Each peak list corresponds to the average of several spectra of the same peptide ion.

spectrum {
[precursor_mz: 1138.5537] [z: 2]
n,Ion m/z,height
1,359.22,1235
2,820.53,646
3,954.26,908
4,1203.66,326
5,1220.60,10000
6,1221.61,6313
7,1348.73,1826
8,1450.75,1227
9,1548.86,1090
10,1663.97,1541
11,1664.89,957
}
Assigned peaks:
| m/z | ion |
|---|---|
| 820.53 | y7 |
| 1220.60 | y11 |
| 1348.73 | y12 |
| 1548.86 | y14 |
| 1663.97 | y15 |
| 954.26 | y18 2+ |
| 1203.66 | y11-NH3 |
| 1221.61 | y11 isotope |
| 1664.89 | y15 isotope |
Match: QLQSGVDVTKPSESTTAENER [very likely]
Modifications: none
Theoretical neutral mass: 2275.0928 Da
Explained intensity: 91%

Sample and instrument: Source species: Zea mays. Fragmentation was carried out by HCD. Expect fragment mass errors of up to 0.5 m/z.